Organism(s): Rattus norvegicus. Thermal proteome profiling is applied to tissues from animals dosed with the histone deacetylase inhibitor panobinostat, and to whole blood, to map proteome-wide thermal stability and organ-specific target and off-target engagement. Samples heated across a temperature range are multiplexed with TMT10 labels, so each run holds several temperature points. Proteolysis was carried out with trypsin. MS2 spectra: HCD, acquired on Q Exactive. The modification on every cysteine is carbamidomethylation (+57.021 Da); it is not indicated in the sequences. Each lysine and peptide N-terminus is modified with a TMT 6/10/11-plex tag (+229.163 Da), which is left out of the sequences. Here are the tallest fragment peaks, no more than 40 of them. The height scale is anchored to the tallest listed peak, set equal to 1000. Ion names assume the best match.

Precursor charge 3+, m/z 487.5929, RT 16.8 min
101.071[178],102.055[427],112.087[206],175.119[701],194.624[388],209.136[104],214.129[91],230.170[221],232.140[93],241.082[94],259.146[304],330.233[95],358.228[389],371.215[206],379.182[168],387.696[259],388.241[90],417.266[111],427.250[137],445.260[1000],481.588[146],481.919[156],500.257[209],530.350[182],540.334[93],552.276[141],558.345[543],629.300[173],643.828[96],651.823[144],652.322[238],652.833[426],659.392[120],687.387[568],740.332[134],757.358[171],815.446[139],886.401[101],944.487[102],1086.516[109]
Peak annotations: Imm-Q at 101.071, Imm-E at 102.055, Imm-R-NH3 at 112.087, y1 at 175.119, y3 2+ at 194.624, int(GR) at 214.129, tag ion at 230.170, y4 2+ at 259.146, a1 at 330.233, b1 at 358.228, y3-NH3 at 371.215, y6-NH3 2+ at 379.182, y6 2+ at 387.696, y3 at 388.241, a2 at 417.266, b2-H2O at 427.250, b2 at 445.260, precursor-H2O 3+ at 481.588, precursor-NH3 3+ at 481.919, y4-NH3 at 500.257, a3 at 530.350, b3-H2O at 540.334, y9 2+ at 552.276, b3 at 558.345, y5-NH3 at 629.300, b9 2+ at 643.828, a4 at 659.392, b4 at 687.387, y6-NH3 at 757.358, b5 at 815.446, y7-NH3 at 886.401, b6 at 944.487, y9-NH3 at 1086.516
Proposed peptides:
* QSLEQEEGRR: 0.99
Modified residues: only the fixed ones
Share of listed intensity explained: 87%
Bonds covered: 8 of 9
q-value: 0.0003
From protein: Apoptotic chromatin condensation inducer in the nucleus (Acin1, E9PST5)
Location: 551-560
Observed mass: 1459.757 Da
Stretches of unproven order: G8-R9